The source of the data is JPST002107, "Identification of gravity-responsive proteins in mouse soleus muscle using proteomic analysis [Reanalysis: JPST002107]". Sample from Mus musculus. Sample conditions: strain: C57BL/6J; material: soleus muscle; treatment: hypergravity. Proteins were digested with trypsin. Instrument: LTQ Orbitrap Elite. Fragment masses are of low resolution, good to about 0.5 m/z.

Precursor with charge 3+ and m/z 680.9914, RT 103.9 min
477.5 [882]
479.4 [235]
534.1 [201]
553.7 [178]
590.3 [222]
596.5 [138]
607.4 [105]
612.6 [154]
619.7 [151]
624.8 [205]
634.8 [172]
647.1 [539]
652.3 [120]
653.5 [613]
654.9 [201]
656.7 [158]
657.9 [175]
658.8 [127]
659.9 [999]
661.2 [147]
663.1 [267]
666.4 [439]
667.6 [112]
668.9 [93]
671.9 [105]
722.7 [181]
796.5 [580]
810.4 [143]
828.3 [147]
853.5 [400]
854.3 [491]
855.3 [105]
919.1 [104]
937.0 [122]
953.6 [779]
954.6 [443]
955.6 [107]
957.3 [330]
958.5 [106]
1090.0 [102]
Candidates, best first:
- [Carbamidomethyl]-MM[Oxidation]DFETFLPMLQHISK, probability 0.40
- [Carbamidomethyl]-M[Oxidation]MDFETFLPMLQHISK, probability 0.35
- M[Oxidation]M[Carbamidomethyl]DFETFLPMLQHISK, probability 0.15
Positional isomers that this scan does not fully resolve.
Protein: Myosin light chain 3 (Myl3, P09542)
Protein's organism: Mus musculus
Ions assigned (top candidate):
- y8++, 477.5
- y9++, 534.1
- y10++, 607.4
- y5, 612.6
- y11++, 657.9
- y12++, 722.7
- b6-H2O, 810.4
- b6, 828.3
- y14++, 853.5
- y8, 953.6
- y8 isotope, 954.6
- b7-H2O, 957.3
- b7-H2O isotope, 958.5